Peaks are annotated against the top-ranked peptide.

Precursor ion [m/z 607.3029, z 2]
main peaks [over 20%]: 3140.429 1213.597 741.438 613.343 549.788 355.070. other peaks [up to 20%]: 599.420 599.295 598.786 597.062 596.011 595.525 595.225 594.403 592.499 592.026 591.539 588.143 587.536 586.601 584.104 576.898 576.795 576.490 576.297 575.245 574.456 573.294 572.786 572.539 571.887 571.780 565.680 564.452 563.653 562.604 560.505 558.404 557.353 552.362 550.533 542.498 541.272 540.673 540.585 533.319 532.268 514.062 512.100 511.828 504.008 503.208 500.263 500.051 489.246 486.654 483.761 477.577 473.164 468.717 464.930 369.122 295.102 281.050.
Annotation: 613.343 (y5+); 741.438 (y6+); 549.788 (y9++); 473.164 (b4+); 483.761 (y8-H2O++); 541.272 (y9-NH3++); 598.786 (precursor-NH3++); 1213.597 (precursor+)
Interpretation: DNQDKPNNIR [90%]
Monoisotopic mass: 1212.5847 Da
Intensity explained: 44%
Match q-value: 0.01
Protein's organism: Clostridioides difficile
Neutral mass: 1212.591 Da
Residues whose order the peaks leave open: N2-D4, P6-R10

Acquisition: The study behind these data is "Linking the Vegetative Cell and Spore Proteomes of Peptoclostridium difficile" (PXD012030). Biological source: Clostridioides difficile 630. The study compares the proteomes of Peptoclostridium difficile vegetative cells and spores. 15N-labelled vegetative cells are mixed with unlabelled spores for relative quantification of proteins shared or specific to each cell form. Recorded for this sample: strain: 630; method: 15N metabolic labelling; ZIC-HILIC fractionation; nanoLC FT-ICR MS/MS. For digestion, trypsin was used.